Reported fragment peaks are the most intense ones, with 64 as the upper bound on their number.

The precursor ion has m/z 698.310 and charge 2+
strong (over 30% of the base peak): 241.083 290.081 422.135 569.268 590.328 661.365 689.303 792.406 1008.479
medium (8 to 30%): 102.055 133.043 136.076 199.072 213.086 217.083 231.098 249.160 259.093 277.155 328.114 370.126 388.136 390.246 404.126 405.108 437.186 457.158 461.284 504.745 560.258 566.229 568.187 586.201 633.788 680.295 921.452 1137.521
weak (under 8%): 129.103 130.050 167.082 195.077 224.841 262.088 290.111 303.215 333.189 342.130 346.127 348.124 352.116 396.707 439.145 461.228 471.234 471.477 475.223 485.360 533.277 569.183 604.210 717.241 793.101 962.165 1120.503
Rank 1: EEESEMAEASRK [firm]
Mods: none | Chemical formula: C54H90N16O25S | From protein: Transmembrane and coiled-coil domain-containing protein 4 (TMCO4, Q5TGY1) | Residues: 168-179 | Measured neutral mass: 1394.605 Da
Matched peaks: 102.055 (a1); 129.103 (y1-H2O); 199.072 (internal-ES-H2O); 217.083 (internal-ES); 231.098 (a2); 241.083 (b2-H2O); 259.093 (b2); 303.215 (y2); 328.114 (internal-EES-H2O); 346.127 (internal-EES); 348.124 (internal-SEM); 370.126 (b3-H2O); 388.136 (b3); 390.246 (y3); 396.707 (y7^2+); 457.158 (b4-H2O); 461.228 (y8^2+); 461.284 (y4); 504.745 (y9^2+); 560.258 (y10-H2O^2+); 569.268 (y10^2+); 586.201 (b5-H2O); 590.328 (y5); 604.210 (b5); 633.788 (y11^2+); 661.365 (y6); 689.303 (prec-H2O^2+); 717.241 (b6-H2O); 792.406 (y7); 921.452 (y8); 1008.479 (y9); 1120.503 (y10-NH3); 1137.521 (y10)

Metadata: The sample material stems from Homo sapiens. The sample: material: colorectal tissue, microdissected cells (FFPE); clinical group: adenoma. enzyme=trypsin. Acquired with HCD fragmentation.